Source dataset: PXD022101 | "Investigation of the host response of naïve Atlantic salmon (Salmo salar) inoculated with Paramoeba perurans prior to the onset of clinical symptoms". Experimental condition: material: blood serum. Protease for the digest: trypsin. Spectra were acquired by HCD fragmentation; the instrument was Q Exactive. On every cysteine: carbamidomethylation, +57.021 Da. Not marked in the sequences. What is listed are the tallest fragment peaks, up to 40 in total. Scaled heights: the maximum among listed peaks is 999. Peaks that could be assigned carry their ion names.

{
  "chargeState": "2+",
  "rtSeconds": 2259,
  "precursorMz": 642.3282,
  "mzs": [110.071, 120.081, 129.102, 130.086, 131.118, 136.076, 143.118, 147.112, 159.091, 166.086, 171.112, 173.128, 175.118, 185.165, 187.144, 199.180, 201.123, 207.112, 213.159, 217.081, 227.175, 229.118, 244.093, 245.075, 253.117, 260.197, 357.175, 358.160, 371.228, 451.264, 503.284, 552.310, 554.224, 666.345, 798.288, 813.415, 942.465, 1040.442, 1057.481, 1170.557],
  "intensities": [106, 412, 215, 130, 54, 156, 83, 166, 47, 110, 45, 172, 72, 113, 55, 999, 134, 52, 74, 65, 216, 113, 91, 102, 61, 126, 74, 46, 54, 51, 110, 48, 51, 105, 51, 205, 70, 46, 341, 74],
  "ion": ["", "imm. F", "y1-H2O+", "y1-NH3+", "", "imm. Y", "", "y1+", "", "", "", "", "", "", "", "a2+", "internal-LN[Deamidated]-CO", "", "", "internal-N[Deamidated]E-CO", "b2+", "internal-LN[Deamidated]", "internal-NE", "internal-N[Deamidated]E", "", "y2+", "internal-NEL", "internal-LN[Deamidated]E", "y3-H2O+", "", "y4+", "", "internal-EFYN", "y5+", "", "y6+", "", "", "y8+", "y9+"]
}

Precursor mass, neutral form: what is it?
A neutral mass of 1282.642 Da follows from (m/z − 1.00728) × 2.

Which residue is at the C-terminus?
K, that is, lysine.

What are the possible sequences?
ILN[Deamidated]EFYNELK
Conf.: 0.99